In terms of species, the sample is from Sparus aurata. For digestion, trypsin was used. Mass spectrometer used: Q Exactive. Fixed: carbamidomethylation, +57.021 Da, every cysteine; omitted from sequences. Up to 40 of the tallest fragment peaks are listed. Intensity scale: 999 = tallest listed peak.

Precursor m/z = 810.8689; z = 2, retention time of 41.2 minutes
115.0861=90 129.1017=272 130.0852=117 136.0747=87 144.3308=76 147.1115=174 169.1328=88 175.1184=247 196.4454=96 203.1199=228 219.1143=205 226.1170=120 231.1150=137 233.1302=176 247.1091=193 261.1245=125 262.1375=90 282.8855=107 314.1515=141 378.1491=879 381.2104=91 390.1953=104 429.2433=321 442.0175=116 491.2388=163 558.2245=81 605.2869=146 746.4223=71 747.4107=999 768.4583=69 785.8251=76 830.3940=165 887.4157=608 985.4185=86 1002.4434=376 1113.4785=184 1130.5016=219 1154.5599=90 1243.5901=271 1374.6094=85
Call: M(+15.99)VMIQDGPQNTGADK, moderate, 75% or MVM(+15.99)IQDGPQNTGADK, very low, 25%
Too few site-determining ions to place the modification firmly.
Protein: Far upstream element (FUSE) binding protein 1 (FUBP1, A0A671VBB2); Protein positions: 234-248; Precursor neutral mass: 1619.723 Da
Annotated peaks (best match): {"y1": 147.1115, "y2": 262.1375, "y4": 390.1953, "y6": 605.2869, "y8": 830.3940, "y9": 887.4157, "y10": 1002.4434, "y12": 1243.5901, "y13": 1374.6094, "b2": 247.1091, "b3": 378.1491, "b4": 491.2388, "b10": 1130.5016, "y1-H2O": 129.1017, "y1-NH3": 130.0852, "y10-NH3": 985.4185, "b3-CH4SO": 314.1515, "a2": 219.1143, "internal VM-CO": 203.1199, "internal PQ": 226.1170, "internal VM": 231.1150}